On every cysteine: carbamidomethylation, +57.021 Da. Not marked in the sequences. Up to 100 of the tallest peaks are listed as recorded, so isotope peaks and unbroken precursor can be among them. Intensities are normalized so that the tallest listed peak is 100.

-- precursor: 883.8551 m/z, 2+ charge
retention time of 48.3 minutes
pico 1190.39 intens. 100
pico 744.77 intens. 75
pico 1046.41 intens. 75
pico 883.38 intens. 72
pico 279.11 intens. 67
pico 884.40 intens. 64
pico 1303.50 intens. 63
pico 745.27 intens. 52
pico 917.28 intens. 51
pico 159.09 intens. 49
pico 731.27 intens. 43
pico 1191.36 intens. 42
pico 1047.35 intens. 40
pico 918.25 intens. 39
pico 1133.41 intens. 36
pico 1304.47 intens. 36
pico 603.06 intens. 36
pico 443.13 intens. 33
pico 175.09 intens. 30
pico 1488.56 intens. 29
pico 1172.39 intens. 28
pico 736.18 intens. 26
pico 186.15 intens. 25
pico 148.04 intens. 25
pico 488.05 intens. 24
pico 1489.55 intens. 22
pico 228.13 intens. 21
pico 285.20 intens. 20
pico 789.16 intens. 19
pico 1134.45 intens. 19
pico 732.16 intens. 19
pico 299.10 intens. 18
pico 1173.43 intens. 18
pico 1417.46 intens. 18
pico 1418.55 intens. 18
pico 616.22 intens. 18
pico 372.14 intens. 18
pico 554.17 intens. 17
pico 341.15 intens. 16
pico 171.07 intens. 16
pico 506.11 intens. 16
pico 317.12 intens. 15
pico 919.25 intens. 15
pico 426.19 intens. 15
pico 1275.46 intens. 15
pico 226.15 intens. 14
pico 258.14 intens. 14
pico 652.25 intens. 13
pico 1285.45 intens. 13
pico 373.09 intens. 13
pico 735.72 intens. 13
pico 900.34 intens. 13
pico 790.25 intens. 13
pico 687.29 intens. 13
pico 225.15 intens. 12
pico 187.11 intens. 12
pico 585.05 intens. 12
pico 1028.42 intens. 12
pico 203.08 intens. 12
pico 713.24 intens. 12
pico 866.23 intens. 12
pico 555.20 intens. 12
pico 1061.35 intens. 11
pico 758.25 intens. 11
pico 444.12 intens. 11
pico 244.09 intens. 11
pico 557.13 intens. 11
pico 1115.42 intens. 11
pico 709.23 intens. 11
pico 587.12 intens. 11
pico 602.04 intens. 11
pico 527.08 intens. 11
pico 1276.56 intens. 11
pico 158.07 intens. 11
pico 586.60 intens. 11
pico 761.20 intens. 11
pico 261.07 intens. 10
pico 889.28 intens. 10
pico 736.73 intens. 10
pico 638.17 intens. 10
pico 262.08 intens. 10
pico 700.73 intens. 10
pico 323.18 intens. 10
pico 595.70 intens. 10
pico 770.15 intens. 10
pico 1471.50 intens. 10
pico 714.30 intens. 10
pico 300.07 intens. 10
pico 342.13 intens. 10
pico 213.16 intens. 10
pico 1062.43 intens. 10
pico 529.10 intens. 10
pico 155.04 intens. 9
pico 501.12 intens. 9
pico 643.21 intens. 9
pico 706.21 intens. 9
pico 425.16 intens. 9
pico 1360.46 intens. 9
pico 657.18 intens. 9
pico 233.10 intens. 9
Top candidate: KPDCDDWESGLNAME - 99%
Modified residues: only the fixed ones | Elemental formula: C72H107N19O29S2 | Precursor mass error: +1.9 ppm | Intensity explained: 46% | Bonds covered: 13 of 14 | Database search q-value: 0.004 | Protein match: Ferritin heavy chain (FTH1, P02794) | Position in protein: 88-102 | Neutral mass: 1765.696 Da | Order not fixed by the main ion series: K1-P2
Marked peaks: 148.04: y1 | 159.09: imm(W) | 226.15: b2 | 261.07: y2-H2O | 279.11: y2 | 323.18: b3-H2O | 341.15: b3 | 501.12: b4 | 616.22: b5 | 713.24: b6-H2O | 731.27: b6 | 732.16: b6 isotope | 744.77: b13^2+ | 900.34: b7-NH3 | 917.28: b7 | 1028.42: b8-H2O | 1046.41: b8 | 1047.35: b8 isotope | 1115.42: b9-H2O | 1133.41: b9 | 1172.39: b10-H2O | 1190.39: b10 | 1191.36: b10 isotope | 1285.45: b11-H2O | 1303.50: b11 | 1304.47: b11 isotope | 1417.46: b12 | 1418.55: b12 isotope | 1488.56: b13 | 1489.55: b13 isotope

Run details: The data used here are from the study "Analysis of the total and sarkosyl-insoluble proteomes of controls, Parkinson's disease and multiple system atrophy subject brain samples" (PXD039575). Sample from Homo sapiens. Sample details: material: post-mortem brain tissue. Proteolysis: trypsin. Acquisition: HCD on Orbitrap Fusion Lumos. Expect fragment mass errors of up to 0.5 m/z.